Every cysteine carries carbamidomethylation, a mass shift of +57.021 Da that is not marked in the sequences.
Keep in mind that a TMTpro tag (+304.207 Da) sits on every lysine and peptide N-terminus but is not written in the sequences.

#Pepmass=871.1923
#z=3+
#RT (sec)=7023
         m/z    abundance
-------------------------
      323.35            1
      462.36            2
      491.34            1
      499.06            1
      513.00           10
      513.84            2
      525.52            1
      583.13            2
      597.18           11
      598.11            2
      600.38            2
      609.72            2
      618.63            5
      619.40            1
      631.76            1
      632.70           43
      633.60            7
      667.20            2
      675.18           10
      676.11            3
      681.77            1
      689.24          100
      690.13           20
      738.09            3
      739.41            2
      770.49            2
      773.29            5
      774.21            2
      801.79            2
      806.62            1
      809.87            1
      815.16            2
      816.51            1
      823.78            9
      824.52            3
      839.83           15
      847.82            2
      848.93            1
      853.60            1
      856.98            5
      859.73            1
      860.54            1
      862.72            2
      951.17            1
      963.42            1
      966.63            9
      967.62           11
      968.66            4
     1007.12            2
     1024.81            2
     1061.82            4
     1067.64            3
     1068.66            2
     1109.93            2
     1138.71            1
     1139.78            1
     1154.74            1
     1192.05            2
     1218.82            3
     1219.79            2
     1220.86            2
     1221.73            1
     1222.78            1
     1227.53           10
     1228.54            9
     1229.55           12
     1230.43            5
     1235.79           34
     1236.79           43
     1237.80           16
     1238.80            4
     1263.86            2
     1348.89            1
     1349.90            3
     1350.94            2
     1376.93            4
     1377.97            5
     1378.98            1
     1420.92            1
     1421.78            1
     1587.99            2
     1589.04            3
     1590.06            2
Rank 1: WKTPAAIPATPVAVSQPIR [0.99]
Chemical formula: C109[13C]14H201N27[15N]4O30
Precursor mass error: +1.7 ppm
Bond coverage: 7 of 18
Protein's organism: Homo sapiens
Residues the ladder does not order: W1-K2, P4-A5, P8-A9, P11-R19
Ion assignments: y9 = 966.63, y10 = 1067.64, y12 = 1235.79, y12^2 = 618.63, y13^2 = 675.18, b2^2 = 462.36, b3 = 1024.81, b3^2 = 513.00, b5^2 = 597.18, b6^2 = 632.70, b7 = 1376.93, b7^2 = 689.24, b9^2 = 773.29, b10^2 = 823.78, y12-NH3 = 1218.82, y10 13C = 1068.66, y12-NH3 13C = 1219.79

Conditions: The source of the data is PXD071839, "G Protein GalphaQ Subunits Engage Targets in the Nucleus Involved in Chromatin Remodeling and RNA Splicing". Taxon: Homo sapiens. Sample details: strain: HEK293A; material: cells; extract: streptavidin pulldown of biotinylated proteins; multiplexed conditions: Galphaq(Q209L)-TurboID, Galphaq(wild type)-TurboID, TurboID-CaaX control. The digestion used trypsin. Instrument = Orbitrap Fusion; fragmentation = CID. Fragment m/z values are accurate only to about 0.5.